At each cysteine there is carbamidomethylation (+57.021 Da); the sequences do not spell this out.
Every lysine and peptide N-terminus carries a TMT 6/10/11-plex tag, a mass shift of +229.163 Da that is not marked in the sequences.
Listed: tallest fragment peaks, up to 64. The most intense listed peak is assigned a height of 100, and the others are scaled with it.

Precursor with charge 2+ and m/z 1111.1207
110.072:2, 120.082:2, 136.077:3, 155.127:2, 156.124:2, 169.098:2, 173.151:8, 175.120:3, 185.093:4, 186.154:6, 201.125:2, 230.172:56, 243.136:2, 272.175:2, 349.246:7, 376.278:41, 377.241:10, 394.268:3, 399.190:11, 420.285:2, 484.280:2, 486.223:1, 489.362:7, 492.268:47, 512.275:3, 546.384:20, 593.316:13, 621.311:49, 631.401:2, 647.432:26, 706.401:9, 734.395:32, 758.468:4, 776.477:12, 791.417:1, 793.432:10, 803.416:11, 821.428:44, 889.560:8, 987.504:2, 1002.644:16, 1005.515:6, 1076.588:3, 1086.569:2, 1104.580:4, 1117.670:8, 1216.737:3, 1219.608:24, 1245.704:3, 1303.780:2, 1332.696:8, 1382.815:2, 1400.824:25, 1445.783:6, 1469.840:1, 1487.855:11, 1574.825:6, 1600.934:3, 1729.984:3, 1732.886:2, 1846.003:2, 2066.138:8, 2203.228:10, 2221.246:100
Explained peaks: y1 +K at 376.278; y2 +I at 489.362; y3 +G at 546.384; y4 +T at 647.432; y5 +E at 776.477; y6 +L at 889.560; y7 +L at 1002.644; y8 +D at 1117.670; y9 +V at 1216.737; y10 +S at 1303.780; y11 +P at 1400.824; y12 +S at 1487.855; y13 +L at 1600.934; y14 +E at 1729.984; b1 +F at 377.241; b2 +D at 492.268; b3 +E at 621.311; b4 +L at 734.395; b5 +S at 821.428; b7 +PS at 1005.515; b8 +V at 1104.580; b9 +D at 1219.608; b10 +L at 1332.696; b11 +L at 1445.783; b12 +E at 1574.825; b14 +TG at 1732.886; y5-H2O at 758.468; y11-H2O at 1382.815; y12-H2O at 1469.840; b5-H2O at 803.416; b7-H2O at 987.504; b8-H2O at 1086.569; a1 at 349.246; a3 at 593.316; a4 at 706.401; a5 at 793.432; a8 at 1076.588; precursor at 2221.246; SP internal at 185.093; LS internal at 201.125; EL internal at 243.136; PSVD internal at 399.190; PSVDL internal at 512.275; immonium F at 120.082; intact tag at 230.172
Proposed peptides:
1. FDELSPSVDLLETGIK - confident
Mods: only the fixed ones | Elemental formula: C95[13C]8H167N19[15N]2O32 | Calculated monoisotopic mass: 2220.2295 Da | Precursor error: -1.2 ppm | Share of listed intensity explained: 91% | Cleavages seen: 15 of 15 | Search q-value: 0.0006 | Residues whose order the peaks leave open: none

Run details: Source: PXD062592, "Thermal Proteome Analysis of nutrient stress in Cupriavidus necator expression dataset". Organism: Cupriavidus necator H16. Conditions of this sample: strain: H16; material: cells. Proteins were cut into peptides with trypsin. Analysis was carried out on Q Exactive. The peak lists were processed by MaxQuant, which moves fragments of known charge to their 1+ m/z.